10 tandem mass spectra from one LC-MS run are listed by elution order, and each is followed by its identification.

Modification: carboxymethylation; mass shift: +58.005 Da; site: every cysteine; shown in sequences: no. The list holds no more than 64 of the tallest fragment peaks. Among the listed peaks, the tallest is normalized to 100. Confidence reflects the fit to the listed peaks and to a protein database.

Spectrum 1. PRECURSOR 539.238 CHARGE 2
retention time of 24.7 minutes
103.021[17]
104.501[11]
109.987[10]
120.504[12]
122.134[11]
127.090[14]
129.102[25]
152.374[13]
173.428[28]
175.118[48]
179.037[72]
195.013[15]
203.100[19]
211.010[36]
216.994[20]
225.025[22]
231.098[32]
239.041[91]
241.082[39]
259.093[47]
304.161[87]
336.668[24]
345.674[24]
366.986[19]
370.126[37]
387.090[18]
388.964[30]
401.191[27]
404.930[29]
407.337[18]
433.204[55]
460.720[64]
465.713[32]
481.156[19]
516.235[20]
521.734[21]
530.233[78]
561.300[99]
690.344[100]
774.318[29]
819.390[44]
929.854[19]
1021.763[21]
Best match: EEEEEKER (prob. 0.90)
Peak annotations:
175.118 → y1
231.098 → a2
241.082 → b2-H2O
259.093 → b2
304.161 → y2
336.668 → y5-H2O++
345.674 → y5++
370.126 → b3-H2O
401.191 → y6-H2O++
465.713 → y7-H2O++
516.235 → internal EEEK
530.233 → precursor-H2O++
561.300 → y4
690.344 → y5
774.318 → b6
819.390 → y6

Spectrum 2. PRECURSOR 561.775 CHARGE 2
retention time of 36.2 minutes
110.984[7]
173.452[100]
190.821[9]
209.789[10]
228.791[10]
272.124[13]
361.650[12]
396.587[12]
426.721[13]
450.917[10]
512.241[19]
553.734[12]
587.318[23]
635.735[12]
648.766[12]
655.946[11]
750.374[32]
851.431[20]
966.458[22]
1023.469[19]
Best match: VGDEADFTLR (prob. 0.90)
Peak annotations:
272.124 → b3
512.241 → y9++
851.431 → y7
966.458 → y8
1023.469 → y9

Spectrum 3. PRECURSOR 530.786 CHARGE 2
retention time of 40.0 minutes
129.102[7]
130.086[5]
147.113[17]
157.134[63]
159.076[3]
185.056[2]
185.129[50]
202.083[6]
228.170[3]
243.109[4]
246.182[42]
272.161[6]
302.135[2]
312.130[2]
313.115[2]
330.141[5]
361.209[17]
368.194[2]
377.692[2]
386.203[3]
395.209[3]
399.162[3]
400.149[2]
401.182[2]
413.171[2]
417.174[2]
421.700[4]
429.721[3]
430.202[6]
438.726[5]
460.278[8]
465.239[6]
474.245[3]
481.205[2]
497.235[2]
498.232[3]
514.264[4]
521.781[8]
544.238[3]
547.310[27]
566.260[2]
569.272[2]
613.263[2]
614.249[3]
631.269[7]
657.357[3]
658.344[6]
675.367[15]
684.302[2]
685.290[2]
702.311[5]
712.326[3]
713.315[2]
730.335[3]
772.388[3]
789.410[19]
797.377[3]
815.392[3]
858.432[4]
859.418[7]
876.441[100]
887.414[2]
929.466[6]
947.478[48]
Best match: IASNQSVDVK (prob. 0.99)
Peak annotations:
129.102 → y1-H2O
130.086 → y1-NH3
147.113 → y1
157.134 → a2
159.076 → internal AS
185.129 → b2
202.083 → internal SN
228.170 → y2-H2O
243.109 → internal NQ
246.182 → y2
272.161 → b3
302.135 → internal SVD
312.130 → internal SNQ-H2O
330.141 → internal SNQ
361.209 → y3
368.194 → b4-H2O
386.203 → b4
395.209 → y7++
401.182 → internal ASNQ
417.174 → internal SNQS
429.721 → y8-H2O++
438.726 → y8++
460.278 → y4
465.239 → y9-H2O++
474.245 → y9++
497.235 → b5-NH3
514.264 → b5
521.781 → precursor-H2O++
547.310 → y5
657.357 → y6-H2O
658.344 → y6-NH3
675.367 → y6
772.388 → y7-NH3
789.410 → y7
797.377 → b8-H2O
815.392 → b8
858.432 → y8-H2O
859.418 → y8-NH3
876.441 → y8
929.466 → y9-H2O
947.478 → y9

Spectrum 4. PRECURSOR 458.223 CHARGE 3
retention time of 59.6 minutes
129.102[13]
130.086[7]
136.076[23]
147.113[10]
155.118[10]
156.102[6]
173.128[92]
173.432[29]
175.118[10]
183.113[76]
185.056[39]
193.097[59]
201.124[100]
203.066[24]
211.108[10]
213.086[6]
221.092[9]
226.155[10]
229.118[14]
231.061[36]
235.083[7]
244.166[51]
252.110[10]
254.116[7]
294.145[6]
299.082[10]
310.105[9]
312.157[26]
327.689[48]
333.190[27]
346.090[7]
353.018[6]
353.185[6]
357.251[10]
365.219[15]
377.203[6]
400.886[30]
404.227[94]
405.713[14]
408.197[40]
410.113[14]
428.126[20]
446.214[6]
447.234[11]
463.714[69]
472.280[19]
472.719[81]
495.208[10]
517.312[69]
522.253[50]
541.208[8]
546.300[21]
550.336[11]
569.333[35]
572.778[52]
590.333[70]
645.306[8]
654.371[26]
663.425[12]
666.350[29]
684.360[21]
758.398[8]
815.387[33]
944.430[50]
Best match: EVTVECHIAGTR (prob. 0.99)
Peak annotations:
175.118 → y1
201.124 → a2
211.108 → b2-H2O
229.118 → b2
299.082 → internal CH
312.157 → b3-H2O
327.689 → y6++
333.190 → y3
404.227 → y4
408.197 → y7++
410.113 → internal ECH-H2O
428.126 → internal ECH
463.714 → y8-H2O++
472.719 → y8++
517.312 → y5
522.253 → y9++
541.208 → internal ECHI
572.778 → y10++
654.371 → y6
815.387 → y7
944.430 → y8

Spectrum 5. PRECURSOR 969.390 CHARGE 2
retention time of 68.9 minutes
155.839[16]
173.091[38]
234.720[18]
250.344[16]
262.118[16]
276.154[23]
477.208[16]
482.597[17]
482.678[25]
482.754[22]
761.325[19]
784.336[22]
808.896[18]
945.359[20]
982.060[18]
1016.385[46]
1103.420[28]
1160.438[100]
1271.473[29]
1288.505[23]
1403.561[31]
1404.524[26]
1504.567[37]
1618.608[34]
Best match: TAFNTDQGSACSYEEEK (prob. 0.99)
Peak annotations:
173.091 → b2
262.118 → internal FN
276.154 → y2
784.336 → y6
945.359 → y7
1016.385 → y8
1103.420 → y9
1160.438 → y10
1271.473 → y11-NH3
1288.505 → y11
1404.524 → b13
1504.567 → y13
1618.608 → y14

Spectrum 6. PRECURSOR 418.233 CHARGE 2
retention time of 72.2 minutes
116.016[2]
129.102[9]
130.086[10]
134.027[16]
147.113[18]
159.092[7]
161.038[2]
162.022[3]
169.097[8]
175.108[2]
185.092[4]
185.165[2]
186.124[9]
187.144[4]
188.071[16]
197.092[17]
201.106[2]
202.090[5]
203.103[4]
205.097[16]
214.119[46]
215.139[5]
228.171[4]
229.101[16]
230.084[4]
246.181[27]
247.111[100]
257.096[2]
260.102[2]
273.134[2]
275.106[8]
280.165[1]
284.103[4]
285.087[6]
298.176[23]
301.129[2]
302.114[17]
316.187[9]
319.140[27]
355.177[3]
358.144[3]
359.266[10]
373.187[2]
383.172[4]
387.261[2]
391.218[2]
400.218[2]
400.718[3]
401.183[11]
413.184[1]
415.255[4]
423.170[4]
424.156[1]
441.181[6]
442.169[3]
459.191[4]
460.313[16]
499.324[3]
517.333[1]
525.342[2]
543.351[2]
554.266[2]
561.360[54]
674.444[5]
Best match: CLTTIVK (prob. 0.99)
Peak annotations:
129.102 → y1-H2O
130.086 → y1-NH3
134.027 → a1
147.113 → y1
175.108 → internal TT-CO
185.092 → internal TT-H2O
187.144 → internal LT-CO
203.103 → internal TT
215.139 → internal LT
228.171 → y2-H2O
246.181 → y2
247.111 → a2
257.096 → b2-H2O
275.106 → b2
298.176 → internal LTT-H2O
316.187 → internal LTT
358.144 → b3-H2O
359.266 → y3
415.255 → internal TTIV
459.191 → b4-H2O
460.313 → y4
543.351 → y5-H2O
561.360 → y5
674.444 → y6

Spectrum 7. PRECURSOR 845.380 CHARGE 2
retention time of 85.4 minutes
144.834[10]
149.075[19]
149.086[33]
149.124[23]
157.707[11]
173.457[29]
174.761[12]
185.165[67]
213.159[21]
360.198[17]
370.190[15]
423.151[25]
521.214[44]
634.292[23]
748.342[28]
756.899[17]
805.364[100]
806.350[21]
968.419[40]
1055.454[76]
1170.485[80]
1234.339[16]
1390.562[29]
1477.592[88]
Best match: LVSGYDSYGNICGQR (prob. 0.99)
Peak annotations:
185.165 → a2
213.159 → b2
360.198 → y3
423.151 → internal SGYD
521.214 → y4
634.292 → y5
748.342 → y6
805.364 → y7
968.419 → y8
1055.454 → y9
1170.485 → y10
1390.562 → y12
1477.592 → y13

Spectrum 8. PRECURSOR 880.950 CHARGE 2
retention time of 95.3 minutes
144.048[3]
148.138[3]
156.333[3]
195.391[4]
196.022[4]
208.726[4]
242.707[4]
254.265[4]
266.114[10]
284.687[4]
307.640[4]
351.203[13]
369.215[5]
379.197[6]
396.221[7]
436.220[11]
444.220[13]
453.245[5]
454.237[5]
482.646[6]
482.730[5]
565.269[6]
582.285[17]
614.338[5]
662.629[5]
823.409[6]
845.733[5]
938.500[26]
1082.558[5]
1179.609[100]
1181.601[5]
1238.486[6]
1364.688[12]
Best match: EGPLGQPGSPGLGGLPGDR (prob. 0.90)
Peak annotations:
266.114 → b3-H2O
379.197 → b4-H2O
396.221 → internal PLGQ
436.220 → b5-H2O
444.220 → y4
454.237 → b5
565.269 → b6-NH3
582.285 → b6
938.500 → y10
1082.558 → y12
1179.609 → y13
1364.688 → y15

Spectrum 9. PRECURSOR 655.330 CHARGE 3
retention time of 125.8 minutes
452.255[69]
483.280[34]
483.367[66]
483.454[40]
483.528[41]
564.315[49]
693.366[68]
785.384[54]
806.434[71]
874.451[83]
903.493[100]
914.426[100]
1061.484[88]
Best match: SESIRPDEFPLEIFER (prob. 0.90)
Peak annotations:
452.255 → y7++
564.315 → y4
693.366 → y5
785.384 → b7
806.434 → y6
874.451 → y14++
903.493 → y7
914.426 → b8
1061.484 → b9

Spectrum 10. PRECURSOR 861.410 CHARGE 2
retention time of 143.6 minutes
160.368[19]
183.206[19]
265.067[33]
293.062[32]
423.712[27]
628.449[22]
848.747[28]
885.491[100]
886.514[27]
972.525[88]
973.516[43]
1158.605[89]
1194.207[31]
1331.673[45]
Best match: CMVTAWSPIGGSLWR (prob. 0.90)
Peak annotations:
265.067 → a2
293.062 → b2
885.491 → y8
972.525 → y9
1158.605 → y10

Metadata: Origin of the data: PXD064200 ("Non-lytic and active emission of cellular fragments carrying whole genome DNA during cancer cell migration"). The biological material was derived from Mus musculus. The study characterises large non-lytic cellular fragments, termed motile vesicles (MoVes), released by migrating cancer cells, and asks whether they carry genomic DNA and distinct proteins. Vesicle proteins isolated from the conditioned medium of mouse 4T1 breast cancer cells were profiled by LC-MS/MS. Only one run is deposited here, so no comparisons are supported. The protein sample was treated with trypsin for digestion. Which instrument? Orbitrap Fusion.